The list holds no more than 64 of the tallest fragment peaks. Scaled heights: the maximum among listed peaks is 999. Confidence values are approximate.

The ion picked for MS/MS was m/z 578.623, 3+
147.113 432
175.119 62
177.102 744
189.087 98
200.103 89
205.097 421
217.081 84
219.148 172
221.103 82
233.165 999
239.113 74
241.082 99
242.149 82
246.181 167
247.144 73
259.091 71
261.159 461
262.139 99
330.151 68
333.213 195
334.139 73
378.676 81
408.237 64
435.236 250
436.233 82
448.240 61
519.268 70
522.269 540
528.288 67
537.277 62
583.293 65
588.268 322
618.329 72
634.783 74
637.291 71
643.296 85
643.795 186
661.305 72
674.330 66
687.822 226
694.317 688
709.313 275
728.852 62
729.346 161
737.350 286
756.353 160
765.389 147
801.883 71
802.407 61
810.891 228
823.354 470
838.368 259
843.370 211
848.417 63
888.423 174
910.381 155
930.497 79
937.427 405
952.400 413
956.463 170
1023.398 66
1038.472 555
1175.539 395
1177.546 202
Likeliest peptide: IFVAQHTVETC(cam)DSVK
Est. probability: 0.99
Modified residues: carbamidomethylation on C11; Molecular formula: C75H120N20O25S; Calculated monoisotopic mass: 1732.8454 Da; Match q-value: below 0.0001; Species: Bdellovibrio bacteriovorus; Neutral mass: 1732.847 Da
Explained peaks:
147.113,y1
200.103,int AQ
219.148,int FV-CO
221.103,int HT-H2O
233.165,a2
239.113,int HT
246.181,y2
247.144,int FV
261.159,b2
333.213,y3
448.240,y4
588.268,y10(2+)
643.296,y11-H2O(2+)
643.795,y11-NH3(2+)
687.822,y12(2+)
709.313,y6
728.852,y13-NH3(2+)
737.350,y13(2+)
801.883,y14-H2O(2+)
810.891,y14(2+)
838.368,y7
937.427,y8
1038.472,y9
1175.539,y10

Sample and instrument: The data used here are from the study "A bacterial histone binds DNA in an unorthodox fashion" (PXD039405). Recorded for this sample: organism: Bdellovibrio bacteriovorus; material: cells; extract: whole cell extract; method: Q Exactive, HCD, 120 min gradient. The sample was digested using trypsin. Tandem mass spectra were obtained by HCD.